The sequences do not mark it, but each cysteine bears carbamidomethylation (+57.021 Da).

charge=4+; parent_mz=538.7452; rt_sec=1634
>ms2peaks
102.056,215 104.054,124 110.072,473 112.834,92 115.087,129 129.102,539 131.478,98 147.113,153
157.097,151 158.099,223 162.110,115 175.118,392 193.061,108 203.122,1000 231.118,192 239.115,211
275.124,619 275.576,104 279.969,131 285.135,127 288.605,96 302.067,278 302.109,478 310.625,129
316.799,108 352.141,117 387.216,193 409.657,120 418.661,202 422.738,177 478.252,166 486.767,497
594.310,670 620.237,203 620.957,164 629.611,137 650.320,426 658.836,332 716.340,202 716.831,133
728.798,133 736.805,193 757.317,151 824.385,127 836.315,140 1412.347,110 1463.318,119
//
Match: HHTEDTDENTQAAEIERR
Probability: 99%
Runners-up: n/a
Formula: C85H134N30O36
Calculated mass: 2150.9577 Da
Intensity explained: 51%
Bonds covered: 10 of 17
Neutral mass: 2150.952 Da
Interpreted peaks: 102.056 E immonium | 110.072 H immonium | 175.118 y1 | 239.115 HT internal | 275.124 b2 | 310.625 b5 2+ | 352.141 b6-H2O 2+ | 387.216 y6 2+ | 409.657 b7-H2O 2+ | 418.661 b7 2+ | 422.738 y7 2+ | 478.252 y8-NH3 2+ | 486.767 y8 2+ | 594.310 y10 2+ | 620.237 b5 | 650.320 y11-NH3 2+ | 658.836 y11 2+ | 716.340 y12 2+ | 824.385 y14 2+ | 836.315 b7

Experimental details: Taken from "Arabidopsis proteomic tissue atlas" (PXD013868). Sample source (organism): Arabidopsis thaliana. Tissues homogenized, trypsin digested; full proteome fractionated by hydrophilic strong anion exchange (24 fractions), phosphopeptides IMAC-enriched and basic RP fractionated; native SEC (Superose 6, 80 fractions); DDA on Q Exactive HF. Proteins were digested with trypsin. Mass spectrometer: Q Exactive HF. Fragmentation method: HCD.